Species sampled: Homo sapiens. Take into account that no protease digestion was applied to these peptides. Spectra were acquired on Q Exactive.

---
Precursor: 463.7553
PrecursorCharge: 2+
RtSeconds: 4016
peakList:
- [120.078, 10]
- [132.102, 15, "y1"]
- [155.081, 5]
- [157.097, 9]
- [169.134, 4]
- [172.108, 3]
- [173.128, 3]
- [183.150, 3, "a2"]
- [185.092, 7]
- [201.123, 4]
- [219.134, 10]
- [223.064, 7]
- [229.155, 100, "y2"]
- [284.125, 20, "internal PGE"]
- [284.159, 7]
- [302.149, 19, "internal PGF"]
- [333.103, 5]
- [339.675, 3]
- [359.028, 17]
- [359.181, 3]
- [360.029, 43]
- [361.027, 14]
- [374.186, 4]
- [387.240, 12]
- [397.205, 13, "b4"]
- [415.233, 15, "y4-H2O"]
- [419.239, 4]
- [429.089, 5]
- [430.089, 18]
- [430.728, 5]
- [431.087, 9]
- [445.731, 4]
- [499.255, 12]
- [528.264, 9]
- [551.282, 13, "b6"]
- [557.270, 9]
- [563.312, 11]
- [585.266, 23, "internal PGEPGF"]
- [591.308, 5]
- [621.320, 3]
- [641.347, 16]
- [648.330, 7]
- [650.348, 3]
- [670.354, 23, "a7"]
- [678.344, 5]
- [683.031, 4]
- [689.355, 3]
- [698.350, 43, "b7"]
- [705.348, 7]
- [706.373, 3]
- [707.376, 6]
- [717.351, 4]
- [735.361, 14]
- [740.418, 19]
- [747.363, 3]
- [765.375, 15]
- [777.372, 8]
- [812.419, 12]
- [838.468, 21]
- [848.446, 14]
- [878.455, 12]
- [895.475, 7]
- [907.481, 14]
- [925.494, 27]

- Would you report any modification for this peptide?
  No modification to report.

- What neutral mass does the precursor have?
  925.496 Da = 2 × (m/z − 1.00728).

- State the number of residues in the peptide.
  Number of residues: 9.

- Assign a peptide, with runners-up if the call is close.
  - IPGEPGFPL | 0.90

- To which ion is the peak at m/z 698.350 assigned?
  m/z 698.350 = b7; the first 7 residues (IPGEPGF), charge 1+.

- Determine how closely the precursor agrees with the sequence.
  Error in ppm: +5.5 (calculated m/z 463.7527).

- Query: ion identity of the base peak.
  The peak at m/z 229.155 is y2: the last 2 residues (PL), charge 1+.

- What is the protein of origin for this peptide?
  Actin-related protein 2/3 complex subunit 3 (ARPC3, O15145), residues 105 to 113.